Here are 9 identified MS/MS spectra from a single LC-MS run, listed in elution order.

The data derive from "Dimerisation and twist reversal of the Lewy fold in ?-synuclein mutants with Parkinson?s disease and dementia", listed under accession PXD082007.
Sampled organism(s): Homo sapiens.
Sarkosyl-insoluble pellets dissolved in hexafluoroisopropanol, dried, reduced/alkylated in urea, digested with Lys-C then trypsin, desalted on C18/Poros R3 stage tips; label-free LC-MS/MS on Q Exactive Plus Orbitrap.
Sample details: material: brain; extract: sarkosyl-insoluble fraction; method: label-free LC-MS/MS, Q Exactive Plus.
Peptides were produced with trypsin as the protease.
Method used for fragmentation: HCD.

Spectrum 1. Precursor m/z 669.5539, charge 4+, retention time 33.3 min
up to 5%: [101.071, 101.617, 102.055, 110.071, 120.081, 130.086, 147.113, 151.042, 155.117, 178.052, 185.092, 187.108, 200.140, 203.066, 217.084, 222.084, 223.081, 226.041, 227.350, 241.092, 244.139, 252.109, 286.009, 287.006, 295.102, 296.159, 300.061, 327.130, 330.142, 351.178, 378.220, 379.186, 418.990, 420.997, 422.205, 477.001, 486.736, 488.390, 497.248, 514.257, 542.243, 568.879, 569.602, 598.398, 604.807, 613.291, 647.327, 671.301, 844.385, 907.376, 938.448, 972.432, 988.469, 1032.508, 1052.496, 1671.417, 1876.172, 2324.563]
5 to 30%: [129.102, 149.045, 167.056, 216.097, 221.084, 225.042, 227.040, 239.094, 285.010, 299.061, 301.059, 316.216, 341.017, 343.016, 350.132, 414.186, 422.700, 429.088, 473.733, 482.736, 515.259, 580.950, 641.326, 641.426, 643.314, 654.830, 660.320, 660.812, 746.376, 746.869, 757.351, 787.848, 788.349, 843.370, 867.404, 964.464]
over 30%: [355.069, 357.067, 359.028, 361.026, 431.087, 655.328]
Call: SRSPSQNSQQSFDSSSPPTPQC(cam)HK at M+1
Chance of being right: 0.99
PTMs: carbamidomethylation on C22
Monoisotopic mass: 2673.1838 Da
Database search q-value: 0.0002
Protein's organism: Homo sapiens
Annotated peaks:
101.071: imm. Q
110.071: imm. H
120.081: imm. F
129.102: y1-18
130.086: y1-17
147.113: y1
244.139: b2
351.178: y9^3
379.186: b7^2
414.186: b8-17^2
422.700: b8^2
473.733: y8-18^2
482.736: y8^2
486.736: b9^2
497.248: b5-18
515.259: b5
542.243: b10-17^2
613.291: y11^2
643.314: b6
757.351: b7
787.848: y14^2
788.349: y14^2 isotope
843.370: b23^3
844.385: b8
867.404: y7
907.376: y16-17^2
964.464: y8
972.432: b9

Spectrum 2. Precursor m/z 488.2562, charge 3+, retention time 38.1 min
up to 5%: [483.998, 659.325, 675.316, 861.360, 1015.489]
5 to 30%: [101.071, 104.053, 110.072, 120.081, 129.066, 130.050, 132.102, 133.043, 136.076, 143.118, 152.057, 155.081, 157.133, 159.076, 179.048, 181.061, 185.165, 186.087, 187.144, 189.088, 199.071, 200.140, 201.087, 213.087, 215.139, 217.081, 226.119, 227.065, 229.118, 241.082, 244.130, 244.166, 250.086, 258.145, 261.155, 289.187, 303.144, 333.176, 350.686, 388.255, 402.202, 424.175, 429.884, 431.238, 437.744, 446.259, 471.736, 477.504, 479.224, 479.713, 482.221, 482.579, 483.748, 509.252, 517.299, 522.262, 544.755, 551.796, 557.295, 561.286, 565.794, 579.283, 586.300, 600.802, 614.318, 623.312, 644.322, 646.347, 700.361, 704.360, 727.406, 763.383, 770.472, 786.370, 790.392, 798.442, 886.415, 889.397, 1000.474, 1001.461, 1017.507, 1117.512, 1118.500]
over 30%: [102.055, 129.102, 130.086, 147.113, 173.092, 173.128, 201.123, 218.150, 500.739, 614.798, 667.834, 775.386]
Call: KYRPEEVDIDAK
Chance of being right: 0.99
PTMs: none
Monoisotopic mass: 1461.7464 Da
Mass error: +0.3 ppm
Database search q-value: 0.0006
Protein's organism: Homo sapiens
Annotated peaks:
102.055: imm. E
129.102: y1-18
130.086: y1-17
136.076: imm. Y
147.113: y1
200.140: y2-18
201.123: y2-17
218.150: y2
333.176: y3
402.202: b6^2
431.238: b3-17
446.259: y4
482.579: precursor-17^3
500.739: b8-17^2
509.252: b8^2
561.286: y5
565.794: b9^2
586.300: y10^2
614.798: b10-17^2
623.312: b10^2
659.325: y11-17^2
667.834: y11^2
786.370: b6-17
1000.474: b8-17
1015.489: y9
1017.507: b8

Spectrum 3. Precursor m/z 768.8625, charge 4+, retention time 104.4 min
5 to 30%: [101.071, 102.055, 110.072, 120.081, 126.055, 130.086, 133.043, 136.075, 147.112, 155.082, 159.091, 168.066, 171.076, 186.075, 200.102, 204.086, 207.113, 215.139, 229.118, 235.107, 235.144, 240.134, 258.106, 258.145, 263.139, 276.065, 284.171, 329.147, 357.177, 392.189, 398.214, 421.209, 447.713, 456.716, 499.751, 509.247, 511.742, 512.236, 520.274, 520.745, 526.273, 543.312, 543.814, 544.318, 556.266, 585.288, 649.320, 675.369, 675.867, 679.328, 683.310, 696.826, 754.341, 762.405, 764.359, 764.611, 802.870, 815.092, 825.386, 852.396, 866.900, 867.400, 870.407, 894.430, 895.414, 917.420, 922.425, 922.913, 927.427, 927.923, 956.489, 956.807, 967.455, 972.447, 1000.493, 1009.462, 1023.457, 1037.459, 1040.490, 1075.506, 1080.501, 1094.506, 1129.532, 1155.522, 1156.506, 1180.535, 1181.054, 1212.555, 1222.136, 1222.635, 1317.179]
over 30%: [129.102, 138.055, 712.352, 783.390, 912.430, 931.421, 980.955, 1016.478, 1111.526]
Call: KEYVELC(cam)DAAGRPDQEVAQEAWQNHK at M+1
Chance of being right: 0.99
PTMs: carbamidomethylation on C7
Monoisotopic mass: 3070.4203 Da
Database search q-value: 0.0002
Protein's organism: Homo sapiens
Annotated peaks:
101.071: imm. Q
102.055: imm. E
110.072: imm. H
129.102: y1-18
130.086: y1-17
133.043: imm. C(cam)
136.075: imm. Y
147.112: y1
159.091: imm. W
200.102: internal AQ
229.118: internal VE
235.144: internal YV-28
240.134: b2-18
258.106: internal QE
258.145: b2
263.139: internal YV
276.065: internal C(cam)D
284.171: y2
329.147: internal AQE
357.177: internal QEV
398.214: y3
421.209: b3
447.713: y7-18^2
456.716: y7^2
509.247: y4-17
511.742: y8-18^2
512.236: y8-17^2
520.274: b4
520.745: y8^2
526.273: y4
556.266: y9^2
649.320: b5
696.826: b12^2
712.352: y5
762.405: b6
764.359: precursor-17^4
764.611: precursor-17^4 isotope
783.390: y6
802.870: b14^2
866.900: b15^2
867.400: b15^2 isotope
894.430: y7-18
895.414: y7-17
912.430: y7
922.425: b7
922.913: b16-17^2
931.421: b16^2
972.447: b17-17^2
980.955: b17^2
1009.462: a8
1016.478: b18^2
1023.457: y8-17
1037.459: b8
1040.490: y8
1075.506: y19^2
1080.501: b19^2
1094.506: y9-17
1111.526: y9
1155.522: y20^2
1180.535: b21^2

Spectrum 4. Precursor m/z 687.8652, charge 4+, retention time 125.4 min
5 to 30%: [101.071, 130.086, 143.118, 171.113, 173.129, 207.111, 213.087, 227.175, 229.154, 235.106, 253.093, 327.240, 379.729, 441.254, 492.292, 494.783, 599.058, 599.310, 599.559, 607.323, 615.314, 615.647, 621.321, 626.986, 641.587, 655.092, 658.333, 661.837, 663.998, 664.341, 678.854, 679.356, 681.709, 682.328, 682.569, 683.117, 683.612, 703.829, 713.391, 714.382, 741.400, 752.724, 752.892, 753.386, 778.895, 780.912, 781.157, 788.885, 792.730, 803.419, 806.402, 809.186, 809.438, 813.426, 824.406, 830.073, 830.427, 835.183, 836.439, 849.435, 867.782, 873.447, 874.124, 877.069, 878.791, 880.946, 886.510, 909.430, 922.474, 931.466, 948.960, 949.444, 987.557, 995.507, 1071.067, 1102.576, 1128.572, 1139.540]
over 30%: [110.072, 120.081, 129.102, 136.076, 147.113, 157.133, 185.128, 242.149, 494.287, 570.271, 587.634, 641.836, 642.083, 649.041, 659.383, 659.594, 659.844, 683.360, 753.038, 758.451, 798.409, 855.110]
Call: LAGLHDAILRMPHGYDTQVGERGLK at M+1
Chance of being right: 0.99
PTMs: none
Monoisotopic mass: 2746.4337 Da
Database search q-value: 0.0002
Protein's organism: Homo sapiens
Annotated peaks:
101.071: imm. Q
110.072: imm. H
129.102: y1-18
130.086: y1-17
136.076: imm. Y
143.118: internal GL-28
147.113: y1
157.133: a2
171.113: internal GL
185.128: b2
227.175: internal IL
242.149: b3
253.093: internal HD
379.729: y7^2
492.292: b5
494.287: y9^2
587.634: b16^3
607.323: b6
615.314: y16^3
615.647: y16^3 isotope
621.321: b17^3
641.587: y23^4
641.836: y23^4 isotope
642.083: y23^4 2nd isotope
659.383: y6
661.837: y12^2
663.998: b18^3
683.117: precursor-18^4
683.360: precursor-17^4
683.612: precursor-17^4 isotope
713.391: b13^2
714.382: y19^3
752.724: y20^3
758.451: y7
778.895: y14^2
798.409: y21^3
855.110: y23^3
867.782: b24^3
878.791: y24^3
880.946: b16^2
886.510: y8
922.474: y16^2
931.466: b17^2
987.557: y9
995.507: b18^2
1071.067: y19^2
1102.576: y10
1128.572: y20^2

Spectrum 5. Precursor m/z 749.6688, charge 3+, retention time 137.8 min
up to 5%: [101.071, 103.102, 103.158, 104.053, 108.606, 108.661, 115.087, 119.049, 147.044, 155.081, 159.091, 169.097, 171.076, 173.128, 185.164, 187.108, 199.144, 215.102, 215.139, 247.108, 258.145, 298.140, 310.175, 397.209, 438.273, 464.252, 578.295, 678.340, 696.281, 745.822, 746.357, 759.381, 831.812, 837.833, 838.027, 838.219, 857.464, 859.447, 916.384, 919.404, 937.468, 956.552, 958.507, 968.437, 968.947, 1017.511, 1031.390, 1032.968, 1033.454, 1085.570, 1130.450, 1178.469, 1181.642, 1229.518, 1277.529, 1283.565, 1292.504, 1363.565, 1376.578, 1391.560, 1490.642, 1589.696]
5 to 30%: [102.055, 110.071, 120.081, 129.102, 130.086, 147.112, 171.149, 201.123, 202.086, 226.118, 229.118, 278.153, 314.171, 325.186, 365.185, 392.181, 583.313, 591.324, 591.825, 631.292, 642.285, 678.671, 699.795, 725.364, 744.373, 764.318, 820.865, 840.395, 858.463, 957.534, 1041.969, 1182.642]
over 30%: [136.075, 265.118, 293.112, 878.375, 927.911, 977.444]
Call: YEVVDIEDGRDDDFNVSMK at M+1
Chance of being right: 0.99
PTMs: none
Monoisotopic mass: 2244.9845 Da
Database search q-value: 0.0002
Protein's organism: Homo sapiens
Annotated peaks:
102.055: imm. E
104.053: imm. M
120.081: imm. F
129.102: y1-18
130.086: y1-17
136.075: imm. Y
147.112: y1
169.097: internal VS-18
171.149: internal VV-28
187.108: internal VS
199.144: internal VV
201.123: internal EV-28
215.102: internal VD
229.118: internal EV
265.118: a2
278.153: y2
293.112: b2
314.171: internal VVD
365.185: y3
392.181: b3
464.252: y4
578.295: y5
642.285: y11^2
699.795: y12^2
725.364: y6
764.318: y13^2
820.865: y14^2
840.395: y7
878.375: y15^2
919.404: y16-17^2
927.911: y16^2
968.437: y17-18^2
977.444: y17^2
1032.968: y18-18^2
1033.454: y18-17^2
1041.969: y18^2
1283.565: y11

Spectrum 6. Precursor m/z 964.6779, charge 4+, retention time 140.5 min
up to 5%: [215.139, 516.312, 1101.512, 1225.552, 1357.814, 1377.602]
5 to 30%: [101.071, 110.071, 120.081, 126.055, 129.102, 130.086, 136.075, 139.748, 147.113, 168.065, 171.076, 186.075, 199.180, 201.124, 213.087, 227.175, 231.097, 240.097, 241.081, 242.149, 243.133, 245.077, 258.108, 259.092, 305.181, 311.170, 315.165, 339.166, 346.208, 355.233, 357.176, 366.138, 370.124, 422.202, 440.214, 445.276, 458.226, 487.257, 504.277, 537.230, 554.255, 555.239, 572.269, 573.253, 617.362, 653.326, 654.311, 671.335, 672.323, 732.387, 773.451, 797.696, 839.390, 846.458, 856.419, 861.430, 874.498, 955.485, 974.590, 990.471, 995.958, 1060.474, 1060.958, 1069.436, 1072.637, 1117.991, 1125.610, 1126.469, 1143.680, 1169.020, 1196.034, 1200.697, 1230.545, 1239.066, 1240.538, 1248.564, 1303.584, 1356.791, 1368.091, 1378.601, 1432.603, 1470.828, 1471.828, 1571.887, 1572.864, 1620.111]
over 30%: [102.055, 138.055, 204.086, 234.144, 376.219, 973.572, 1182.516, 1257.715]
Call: LLQEYVYEHEREGNTEEDELEEEEEDLQAASK at M+2
Chance of being right: 0.99
PTMs: none
Monoisotopic mass: 3852.6974 Da
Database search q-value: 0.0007
Protein's organism: Homo sapiens
Annotated peaks:
101.071: imm. Q
102.055: imm. E
110.071: imm. H
129.102: y1-18
130.086: y1-17
136.075: imm. Y
147.113: y1
199.180: a2
227.175: b2
234.144: y2
305.181: y3
355.233: b3
357.176: internal DLQ
376.219: y4
504.277: y5
617.362: y6
732.387: y7
861.430: y8
990.471: y9
995.958: b16^2
1060.474: b17^2
1101.512: y10-18
1117.991: b18^2
1182.516: b19^2
1230.545: y11-18
1239.066: b20^2
1248.564: y11
1303.584: b21^2
1368.091: b22^2
1377.602: y12
1378.601: y12 isotope

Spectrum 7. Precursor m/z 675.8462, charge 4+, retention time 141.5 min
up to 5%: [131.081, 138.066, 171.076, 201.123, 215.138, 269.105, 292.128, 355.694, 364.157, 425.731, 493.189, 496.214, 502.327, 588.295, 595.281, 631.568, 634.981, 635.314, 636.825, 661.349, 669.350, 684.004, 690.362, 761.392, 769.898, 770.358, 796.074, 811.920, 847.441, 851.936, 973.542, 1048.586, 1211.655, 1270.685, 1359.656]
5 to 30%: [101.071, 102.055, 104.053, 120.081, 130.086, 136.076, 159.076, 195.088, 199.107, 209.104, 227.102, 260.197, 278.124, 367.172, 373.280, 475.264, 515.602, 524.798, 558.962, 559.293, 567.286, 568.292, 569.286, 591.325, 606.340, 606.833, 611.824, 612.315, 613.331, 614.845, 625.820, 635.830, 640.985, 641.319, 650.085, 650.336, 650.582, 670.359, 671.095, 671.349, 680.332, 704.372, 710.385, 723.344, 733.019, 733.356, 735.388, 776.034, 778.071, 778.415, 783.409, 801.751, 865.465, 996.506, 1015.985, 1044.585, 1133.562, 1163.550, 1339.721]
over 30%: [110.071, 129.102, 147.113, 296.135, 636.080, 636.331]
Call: TGHAEVVRVVYQPEHMSFEELLK at M+2
Chance of being right: 0.99
PTMs: none
Monoisotopic mass: 2697.3585 Da
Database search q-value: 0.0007
Protein's organism: Homo sapiens
Annotated peaks:
101.071: imm. Q
102.055: imm. E
104.053: imm. M
110.071: imm. H
120.081: imm. F
129.102: y1-18
130.086: y1-17
131.081: a2
136.076: imm. Y
147.113: y1
159.076: b2
195.088: internal GH
199.107: internal PE-28
209.104: internal HA
227.102: internal PE
260.197: y2
269.105: internal HM
278.124: b3-18
292.128: internal YQ
296.135: b3
367.172: b4
373.280: y3
425.731: b8^2
475.264: b9^2
493.189: internal SFEE
496.214: b5
502.327: y4
524.798: b10^2
567.286: y9^2
568.292: b15^3
595.281: b6
635.830: y21^4
636.080: y21^4 isotope
636.331: y21^4 2nd isotope
640.985: b17^3
641.319: b17^3 isotope
650.085: y22^4
650.336: y22^4 isotope
650.582: y22^4 2nd isotope
661.349: b12-18^2
670.359: b12^2
671.095: precursor-17^4
671.349: precursor-17^4 isotope
680.332: y11^2
733.019: b19^3
733.356: b19^3 isotope
776.034: b20^3
778.071: y19^3
783.409: b14^2
801.751: y20^3
847.441: y21^3
851.936: b15^2
865.465: y7
996.506: y8
1048.586: b10
1133.562: y9
1163.550: b20^2
1211.655: b11
1339.721: b12
1359.656: y11

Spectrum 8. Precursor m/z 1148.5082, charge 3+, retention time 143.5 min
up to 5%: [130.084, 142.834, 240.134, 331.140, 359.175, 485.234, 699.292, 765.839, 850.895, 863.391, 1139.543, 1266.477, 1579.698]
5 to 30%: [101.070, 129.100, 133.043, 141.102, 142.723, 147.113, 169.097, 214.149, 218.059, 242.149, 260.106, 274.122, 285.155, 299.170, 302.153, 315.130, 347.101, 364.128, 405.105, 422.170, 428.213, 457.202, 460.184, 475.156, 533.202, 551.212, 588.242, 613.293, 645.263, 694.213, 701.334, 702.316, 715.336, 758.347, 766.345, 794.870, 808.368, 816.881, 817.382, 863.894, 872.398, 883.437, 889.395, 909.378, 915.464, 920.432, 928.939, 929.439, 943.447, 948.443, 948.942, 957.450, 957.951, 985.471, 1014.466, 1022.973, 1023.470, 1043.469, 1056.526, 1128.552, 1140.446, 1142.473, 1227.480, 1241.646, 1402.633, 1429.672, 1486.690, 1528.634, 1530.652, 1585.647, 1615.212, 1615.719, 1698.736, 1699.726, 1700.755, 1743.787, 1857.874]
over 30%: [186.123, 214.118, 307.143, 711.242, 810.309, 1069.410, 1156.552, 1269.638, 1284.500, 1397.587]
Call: NVAGDGVNRC(cam)ILC(cam)GEQLGMLGSAC(cam)VVC(cam)EDC(cam)K at M+2
Chance of being right: 0.99
PTMs: carbamidomethylation on C10, carbamidomethylation on C13, carbamidomethylation on C24, carbamidomethylation on C27 and carbamidomethylation on C30
Monoisotopic mass: 3440.5074 Da
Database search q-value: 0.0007
Protein's organism: Homo sapiens
Annotated peaks:
101.070: imm. Q
129.100: y1-18
130.084: y1-17
133.043: imm. C(cam)
147.113: y1
186.123: a2
214.118: b2
218.059: internal C(cam)G
242.149: internal QL
260.106: internal C(cam)V
274.122: internal C(cam)I
285.155: b3
299.170: internal QLG
302.153: internal LGM
307.143: y2
315.130: internal GEQ
331.140: internal LC(cam)G
347.101: internal C(cam)GE
359.175: internal C(cam)VV
405.105: internal C(cam)ED
422.170: y3
428.213: internal GEQL
457.202: b5
460.184: internal LC(cam)GE
533.202: y4-18
551.212: y4
613.293: b7
694.213: y5-17
699.292: y12^2
711.242: y5
715.336: b13^2
808.368: b15^2
810.309: y6
863.391: b16-18^2
863.894: b16-18^2 isotope
872.398: b16^2
883.437: b9
909.378: y7
920.432: b17-17^2
928.939: b17^2
929.439: b17^2 isotope
948.443: b18-18^2
948.942: b18-17^2
957.450: b18^2
957.951: b18^2 isotope
1014.466: b19-17^2
1022.973: b19^2
1023.470: b19^2 isotope
1043.469: b10
1069.410: y8
1128.552: a11
1140.446: y9
1156.552: b11
1227.480: y10
1241.646: a12
1269.638: b12
1284.500: y11
1397.587: y12
1429.672: b13
1486.690: b14
1528.634: y13
1585.647: y14
1615.719: b15
1698.736: y15
1699.726: y15 isotope
1743.787: b16

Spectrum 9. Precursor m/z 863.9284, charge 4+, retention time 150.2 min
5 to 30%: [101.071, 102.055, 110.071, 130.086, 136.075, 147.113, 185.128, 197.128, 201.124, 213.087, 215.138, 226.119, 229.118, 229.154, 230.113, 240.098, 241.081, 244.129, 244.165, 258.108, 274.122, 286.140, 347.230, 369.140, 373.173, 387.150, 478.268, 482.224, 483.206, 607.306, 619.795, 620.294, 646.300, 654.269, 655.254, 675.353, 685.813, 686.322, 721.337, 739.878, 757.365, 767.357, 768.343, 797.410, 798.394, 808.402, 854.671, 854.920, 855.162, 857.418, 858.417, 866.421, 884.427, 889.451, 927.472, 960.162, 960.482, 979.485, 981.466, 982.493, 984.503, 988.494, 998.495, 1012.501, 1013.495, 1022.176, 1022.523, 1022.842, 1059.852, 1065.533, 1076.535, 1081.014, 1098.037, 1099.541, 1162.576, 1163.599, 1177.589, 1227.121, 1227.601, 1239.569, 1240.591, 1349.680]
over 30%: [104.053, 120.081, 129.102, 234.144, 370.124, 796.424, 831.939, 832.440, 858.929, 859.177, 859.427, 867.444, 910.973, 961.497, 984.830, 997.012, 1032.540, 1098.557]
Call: QEELGDLVDKEMAATSAAIETATARIEEMLSK at M+2
Chance of being right: 0.99
PTMs: none
Monoisotopic mass: 3449.6906 Da
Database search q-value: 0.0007
Protein's organism: Homo sapiens
Annotated peaks:
101.071: a1
102.055: imm. E
104.053: imm. M
129.102: y1-18
130.086: y1-17
147.113: y1
185.128: internal AI
201.124: internal LS
229.118: internal DL
230.113: a2
234.144: y2
240.098: b2-18
241.081: b2-17
244.129: internal DK
258.108: b2
274.122: internal MAA
286.140: internal LGD
347.230: y3
369.140: b3-18
370.124: b3-17
373.173: internal DKE
387.150: b3
478.268: y4
482.224: b4-18
483.206: b4-17
607.306: y5
619.795: b11-18^2
620.294: b11-17^2
654.269: b6-18
655.254: b6-17
675.353: y12^2
685.813: b12-17^2
721.337: b13-17^2
739.878: y13^2
767.357: b7-18
768.343: b7-17
796.424: y14^2
831.939: y15^2
832.440: y15^2 isotope
858.929: precursor-18^4
859.177: precursor-17^4
859.427: precursor-17^4 isotope
866.421: b8-18
867.444: y16^2
884.427: b8
889.451: y25^3
910.973: y17^2
961.497: y18^2
981.466: b9-18
984.503: y28^3
984.830: y28^3 isotope
988.494: y8-17
997.012: y19^2
1022.176: y29^3
1032.540: y20^2
1098.037: y21^2
1162.576: y22^2
1239.569: b11-17
1349.680: b26-17^2